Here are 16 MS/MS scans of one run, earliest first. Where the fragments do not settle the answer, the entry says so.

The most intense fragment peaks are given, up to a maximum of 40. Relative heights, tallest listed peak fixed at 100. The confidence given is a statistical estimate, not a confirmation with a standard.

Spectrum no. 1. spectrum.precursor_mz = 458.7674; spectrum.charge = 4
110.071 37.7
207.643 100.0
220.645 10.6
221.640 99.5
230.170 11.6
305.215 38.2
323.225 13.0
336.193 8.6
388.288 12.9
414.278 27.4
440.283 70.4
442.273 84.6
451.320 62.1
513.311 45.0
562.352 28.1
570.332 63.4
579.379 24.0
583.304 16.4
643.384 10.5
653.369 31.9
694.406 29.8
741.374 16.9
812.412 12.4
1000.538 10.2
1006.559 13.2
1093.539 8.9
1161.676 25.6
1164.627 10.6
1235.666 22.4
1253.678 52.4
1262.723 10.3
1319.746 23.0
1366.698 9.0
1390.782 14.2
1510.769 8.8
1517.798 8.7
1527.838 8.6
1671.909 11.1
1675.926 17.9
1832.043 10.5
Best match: not identified
Precursor neutral mass: 1831.040 Da

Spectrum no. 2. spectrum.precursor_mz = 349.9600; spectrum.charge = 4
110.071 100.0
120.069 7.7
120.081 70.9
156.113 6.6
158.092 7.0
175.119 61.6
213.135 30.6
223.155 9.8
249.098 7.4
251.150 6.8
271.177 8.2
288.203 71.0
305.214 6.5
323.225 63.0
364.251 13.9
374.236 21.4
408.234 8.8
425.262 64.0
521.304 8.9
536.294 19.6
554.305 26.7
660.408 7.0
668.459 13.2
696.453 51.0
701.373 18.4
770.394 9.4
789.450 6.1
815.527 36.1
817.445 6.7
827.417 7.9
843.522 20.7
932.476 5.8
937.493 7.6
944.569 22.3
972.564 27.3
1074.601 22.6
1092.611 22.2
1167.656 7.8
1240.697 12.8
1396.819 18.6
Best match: none found
Precursor neutral mass: 1395.811 Da

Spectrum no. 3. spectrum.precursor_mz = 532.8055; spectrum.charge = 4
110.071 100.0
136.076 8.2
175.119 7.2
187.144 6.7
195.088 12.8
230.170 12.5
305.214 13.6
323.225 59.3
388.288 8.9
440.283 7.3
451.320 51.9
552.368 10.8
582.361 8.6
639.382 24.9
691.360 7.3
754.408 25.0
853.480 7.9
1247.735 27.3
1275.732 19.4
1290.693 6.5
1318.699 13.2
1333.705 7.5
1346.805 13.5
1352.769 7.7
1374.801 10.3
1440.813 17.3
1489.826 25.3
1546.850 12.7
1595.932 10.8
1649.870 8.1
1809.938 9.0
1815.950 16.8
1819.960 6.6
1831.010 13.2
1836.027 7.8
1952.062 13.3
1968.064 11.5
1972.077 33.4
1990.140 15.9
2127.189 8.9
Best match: no peptide assigned
Precursor neutral mass: 2127.193 Da

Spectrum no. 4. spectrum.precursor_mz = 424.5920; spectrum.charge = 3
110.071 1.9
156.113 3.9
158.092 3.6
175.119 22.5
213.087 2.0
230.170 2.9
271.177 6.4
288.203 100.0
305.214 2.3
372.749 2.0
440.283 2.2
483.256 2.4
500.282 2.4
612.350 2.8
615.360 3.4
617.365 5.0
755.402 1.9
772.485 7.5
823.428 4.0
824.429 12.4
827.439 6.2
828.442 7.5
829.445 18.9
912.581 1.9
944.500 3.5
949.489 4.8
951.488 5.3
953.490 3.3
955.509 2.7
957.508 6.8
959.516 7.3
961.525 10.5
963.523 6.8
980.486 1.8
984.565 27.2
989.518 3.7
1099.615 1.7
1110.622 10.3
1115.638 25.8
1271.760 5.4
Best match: unknown
Precursor neutral mass: 1270.754 Da

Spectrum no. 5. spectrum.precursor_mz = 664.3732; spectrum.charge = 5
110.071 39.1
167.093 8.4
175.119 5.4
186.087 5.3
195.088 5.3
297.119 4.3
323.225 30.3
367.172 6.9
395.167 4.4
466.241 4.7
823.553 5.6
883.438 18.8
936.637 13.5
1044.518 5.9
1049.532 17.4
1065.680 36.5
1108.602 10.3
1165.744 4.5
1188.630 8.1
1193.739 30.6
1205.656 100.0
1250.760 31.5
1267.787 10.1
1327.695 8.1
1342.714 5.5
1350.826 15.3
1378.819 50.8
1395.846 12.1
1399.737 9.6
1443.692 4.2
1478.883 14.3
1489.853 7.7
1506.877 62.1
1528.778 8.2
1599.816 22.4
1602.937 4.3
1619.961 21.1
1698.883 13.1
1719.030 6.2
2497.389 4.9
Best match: not identified
Precursor neutral mass: 3316.830 Da

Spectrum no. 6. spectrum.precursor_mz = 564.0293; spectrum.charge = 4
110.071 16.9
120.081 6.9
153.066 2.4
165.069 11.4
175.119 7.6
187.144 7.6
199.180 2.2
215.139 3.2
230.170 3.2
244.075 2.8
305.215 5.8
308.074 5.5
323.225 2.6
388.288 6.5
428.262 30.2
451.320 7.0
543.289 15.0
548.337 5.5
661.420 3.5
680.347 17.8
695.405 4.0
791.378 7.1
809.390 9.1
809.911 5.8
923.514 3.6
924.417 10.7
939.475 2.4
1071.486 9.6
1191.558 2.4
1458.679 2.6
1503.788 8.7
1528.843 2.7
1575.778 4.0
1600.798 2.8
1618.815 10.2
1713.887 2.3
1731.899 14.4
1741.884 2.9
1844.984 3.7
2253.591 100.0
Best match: unassigned
Precursor neutral mass: 2252.088 Da

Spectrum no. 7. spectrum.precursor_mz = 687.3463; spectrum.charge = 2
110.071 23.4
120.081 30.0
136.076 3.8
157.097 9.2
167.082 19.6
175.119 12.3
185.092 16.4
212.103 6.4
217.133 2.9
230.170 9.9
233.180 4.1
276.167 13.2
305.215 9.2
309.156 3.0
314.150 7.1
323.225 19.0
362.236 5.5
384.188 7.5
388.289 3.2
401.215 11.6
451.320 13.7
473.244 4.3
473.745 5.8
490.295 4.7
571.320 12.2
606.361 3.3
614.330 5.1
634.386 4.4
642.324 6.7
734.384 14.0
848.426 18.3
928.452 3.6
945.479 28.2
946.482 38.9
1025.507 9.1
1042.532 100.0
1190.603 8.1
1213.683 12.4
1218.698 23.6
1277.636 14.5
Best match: unassigned
Precursor neutral mass: 1372.678 Da

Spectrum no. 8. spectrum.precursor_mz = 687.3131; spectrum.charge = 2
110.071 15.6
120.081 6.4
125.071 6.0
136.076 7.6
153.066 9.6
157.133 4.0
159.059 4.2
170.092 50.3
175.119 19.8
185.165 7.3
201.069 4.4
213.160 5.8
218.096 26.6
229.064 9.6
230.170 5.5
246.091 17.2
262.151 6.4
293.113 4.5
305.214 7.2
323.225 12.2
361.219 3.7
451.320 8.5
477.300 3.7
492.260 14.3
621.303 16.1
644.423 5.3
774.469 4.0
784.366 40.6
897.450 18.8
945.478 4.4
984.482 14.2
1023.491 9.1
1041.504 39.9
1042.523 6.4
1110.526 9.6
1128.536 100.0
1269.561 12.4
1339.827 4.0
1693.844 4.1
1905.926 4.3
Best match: not identified
Precursor neutral mass: 1372.612 Da

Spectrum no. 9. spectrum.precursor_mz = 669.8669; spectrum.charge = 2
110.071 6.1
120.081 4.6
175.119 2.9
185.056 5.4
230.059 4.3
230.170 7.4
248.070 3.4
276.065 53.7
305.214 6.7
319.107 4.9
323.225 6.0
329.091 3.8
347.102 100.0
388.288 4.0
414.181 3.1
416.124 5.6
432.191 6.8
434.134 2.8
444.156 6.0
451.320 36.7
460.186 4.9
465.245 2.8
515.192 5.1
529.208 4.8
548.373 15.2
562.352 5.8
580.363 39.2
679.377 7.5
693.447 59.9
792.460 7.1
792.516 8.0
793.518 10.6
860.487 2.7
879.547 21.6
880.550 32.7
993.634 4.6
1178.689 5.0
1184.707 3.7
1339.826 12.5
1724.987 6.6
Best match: (ac)-MATNVSIEK(tmtpro) (prob. 35%) or (ac)-MATNSVIEK(tmtpro) (prob. 30%)
These differ by one swap of neighbours.
Precursor neutral mass: 1337.719 Da
Assignments, assuming the first: {"whole tag": 305.21, "a4": 432.19, "y1": 451.32, "b4": 460.19, "y2-H2O": 562.35, "y2": 580.36, "y3": 693.45, "y5": 879.55}

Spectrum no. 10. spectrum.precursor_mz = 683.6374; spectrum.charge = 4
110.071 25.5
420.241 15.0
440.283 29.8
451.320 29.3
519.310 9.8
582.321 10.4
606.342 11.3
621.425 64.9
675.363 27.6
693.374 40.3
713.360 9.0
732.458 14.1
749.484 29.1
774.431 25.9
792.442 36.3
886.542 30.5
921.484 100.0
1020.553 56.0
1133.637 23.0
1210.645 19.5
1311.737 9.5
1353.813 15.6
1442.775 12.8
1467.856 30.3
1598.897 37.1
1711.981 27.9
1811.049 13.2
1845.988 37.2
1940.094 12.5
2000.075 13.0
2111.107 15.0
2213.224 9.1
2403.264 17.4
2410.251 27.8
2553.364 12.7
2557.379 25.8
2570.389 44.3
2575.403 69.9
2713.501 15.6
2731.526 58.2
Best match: no peptide assigned
Precursor neutral mass: 2730.520 Da

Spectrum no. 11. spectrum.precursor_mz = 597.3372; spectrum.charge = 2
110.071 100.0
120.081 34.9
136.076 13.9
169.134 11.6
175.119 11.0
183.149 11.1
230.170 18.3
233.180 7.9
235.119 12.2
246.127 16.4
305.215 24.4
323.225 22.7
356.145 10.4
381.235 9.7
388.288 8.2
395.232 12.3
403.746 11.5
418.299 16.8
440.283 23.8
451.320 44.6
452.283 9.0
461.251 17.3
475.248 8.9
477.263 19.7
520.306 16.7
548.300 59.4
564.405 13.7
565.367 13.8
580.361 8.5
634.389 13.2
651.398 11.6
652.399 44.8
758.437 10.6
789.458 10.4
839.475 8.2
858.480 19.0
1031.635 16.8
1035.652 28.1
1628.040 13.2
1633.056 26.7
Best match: no peptide assigned
Precursor neutral mass: 1192.660 Da

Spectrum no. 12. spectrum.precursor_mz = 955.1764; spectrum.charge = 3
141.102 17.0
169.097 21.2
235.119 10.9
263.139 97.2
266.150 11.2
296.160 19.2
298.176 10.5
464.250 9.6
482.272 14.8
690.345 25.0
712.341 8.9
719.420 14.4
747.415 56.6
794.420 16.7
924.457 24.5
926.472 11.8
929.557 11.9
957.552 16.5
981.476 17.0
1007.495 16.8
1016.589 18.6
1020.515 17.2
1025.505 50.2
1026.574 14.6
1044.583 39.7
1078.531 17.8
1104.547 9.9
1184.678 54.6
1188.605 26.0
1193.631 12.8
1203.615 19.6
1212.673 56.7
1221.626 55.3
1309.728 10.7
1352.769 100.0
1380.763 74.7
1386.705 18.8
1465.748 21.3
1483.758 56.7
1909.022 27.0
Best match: none found
Precursor neutral mass: 2862.507 Da

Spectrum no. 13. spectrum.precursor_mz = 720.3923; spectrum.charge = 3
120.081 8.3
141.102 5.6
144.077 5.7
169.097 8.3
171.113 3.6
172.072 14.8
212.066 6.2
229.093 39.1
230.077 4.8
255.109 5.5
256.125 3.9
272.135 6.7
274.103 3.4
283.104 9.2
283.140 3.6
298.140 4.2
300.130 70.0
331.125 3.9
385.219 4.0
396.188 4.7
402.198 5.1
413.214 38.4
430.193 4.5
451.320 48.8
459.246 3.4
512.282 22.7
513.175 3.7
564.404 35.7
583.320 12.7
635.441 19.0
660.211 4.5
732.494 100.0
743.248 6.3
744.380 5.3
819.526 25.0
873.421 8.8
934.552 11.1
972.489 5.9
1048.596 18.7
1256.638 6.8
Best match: unidentified
Precursor neutral mass: 2158.155 Da

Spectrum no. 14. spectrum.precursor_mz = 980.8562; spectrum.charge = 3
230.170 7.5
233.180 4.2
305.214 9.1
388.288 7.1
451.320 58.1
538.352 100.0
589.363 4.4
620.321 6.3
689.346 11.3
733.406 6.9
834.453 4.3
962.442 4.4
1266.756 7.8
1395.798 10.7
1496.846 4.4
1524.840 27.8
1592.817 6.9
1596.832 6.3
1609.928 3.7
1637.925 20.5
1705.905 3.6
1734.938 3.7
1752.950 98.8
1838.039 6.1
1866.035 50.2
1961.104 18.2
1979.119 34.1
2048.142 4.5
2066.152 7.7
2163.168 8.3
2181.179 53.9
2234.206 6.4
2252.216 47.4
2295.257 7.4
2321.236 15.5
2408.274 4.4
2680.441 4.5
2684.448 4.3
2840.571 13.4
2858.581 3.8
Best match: none found
Precursor neutral mass: 2939.547 Da

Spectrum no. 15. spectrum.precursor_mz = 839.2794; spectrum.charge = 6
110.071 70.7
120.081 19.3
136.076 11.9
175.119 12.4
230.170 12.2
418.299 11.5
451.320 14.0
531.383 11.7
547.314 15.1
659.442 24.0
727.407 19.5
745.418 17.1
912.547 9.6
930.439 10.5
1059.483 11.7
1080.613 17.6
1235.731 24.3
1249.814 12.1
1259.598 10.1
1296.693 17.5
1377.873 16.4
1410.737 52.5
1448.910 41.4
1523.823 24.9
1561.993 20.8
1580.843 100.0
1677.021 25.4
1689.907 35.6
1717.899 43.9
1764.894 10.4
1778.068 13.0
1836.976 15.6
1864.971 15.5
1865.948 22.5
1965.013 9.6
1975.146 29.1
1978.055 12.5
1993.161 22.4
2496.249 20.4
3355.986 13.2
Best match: no peptide assigned
Precursor neutral mass: 5029.633 Da

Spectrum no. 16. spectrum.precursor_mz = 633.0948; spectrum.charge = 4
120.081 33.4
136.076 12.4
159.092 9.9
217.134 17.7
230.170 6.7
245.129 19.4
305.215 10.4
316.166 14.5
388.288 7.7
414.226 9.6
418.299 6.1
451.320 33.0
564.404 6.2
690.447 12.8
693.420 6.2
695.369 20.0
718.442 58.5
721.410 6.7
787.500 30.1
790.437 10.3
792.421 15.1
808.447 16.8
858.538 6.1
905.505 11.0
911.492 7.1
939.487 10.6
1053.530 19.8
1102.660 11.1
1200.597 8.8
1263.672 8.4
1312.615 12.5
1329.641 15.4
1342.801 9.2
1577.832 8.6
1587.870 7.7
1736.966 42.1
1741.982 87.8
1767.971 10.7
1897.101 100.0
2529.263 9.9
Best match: unassigned
Precursor neutral mass: 2528.350 Da

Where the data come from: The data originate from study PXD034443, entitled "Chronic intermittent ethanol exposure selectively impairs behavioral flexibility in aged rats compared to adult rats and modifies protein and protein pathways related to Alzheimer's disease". Taxon: Rattus norvegicus. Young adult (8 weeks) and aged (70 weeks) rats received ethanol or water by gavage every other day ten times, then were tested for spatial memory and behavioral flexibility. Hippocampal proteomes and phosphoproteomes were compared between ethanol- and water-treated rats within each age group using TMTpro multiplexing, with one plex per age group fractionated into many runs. Sample details: material: hippocampus; time: young adult (8 weeks old at start); tmt mix: ethanol gavage and water gavage rats; fraction: 15. Proteins were digested with trypsin. Spectrometer: Q Exactive HF.